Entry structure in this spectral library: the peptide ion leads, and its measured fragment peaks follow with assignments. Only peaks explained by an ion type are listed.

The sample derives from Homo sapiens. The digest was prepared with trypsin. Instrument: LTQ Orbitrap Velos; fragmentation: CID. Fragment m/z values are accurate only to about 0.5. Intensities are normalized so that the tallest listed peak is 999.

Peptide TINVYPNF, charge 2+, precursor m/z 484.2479
166.18 ... 59 [y1]
187.24 ... 62 [a2]
215.20 ... 60 [b2]
329.37 ... 129 [b3]
360.21 ... 75 [y3-17]
377.19 ... 999 [y3]
378.26 ... 117 [y3 iso1]
410.37 ... 62 [b4-18]
411.35 ... 99 [b4-17]
428.26 ... 778 [b4]
429.38 ... 117 [b4 iso1]
540.27 ... 919 [y4]
541.18 ... 113 [y4 iso1]
573.33 ... 223 [b5-18]
591.35 ... 649 [b5]
592.53 ... 127 [b5 iso1]
688.48 ... 38 [b6]
802.54 ... 110 [b7]
Conf.: 99%

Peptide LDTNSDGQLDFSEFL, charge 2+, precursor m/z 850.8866
279.19 ... 166 [y2]
495.30 ... 98 [y4]
531.44 ... 145 [b5]
642.62 ... 252 [y5]
646.23 ... 121 [b6]
703.23 ... 300 [b7]
739.47 ... 101 [y6-18]
757.56 ... 261 [y6]
813.50 ... 389 [b8-18]
831.35 ... 689 [b8]
870.59 ... 97 [y7]
944.72 ... 601 [b9]
1055.81 ... 417 [y9]
1059.56 ... 310 [b10]
1188.57 ... 164 [b11-18]
1206.67 ... 664 [b11]
1293.75 ... 168 [b12]
1371.86 ... 197 [y12]
1422.61 ... 999 [b13]
1423.53 ... 282 [b13 iso1]
1552.94 ... 105 [b14-17]
Conf.: 99%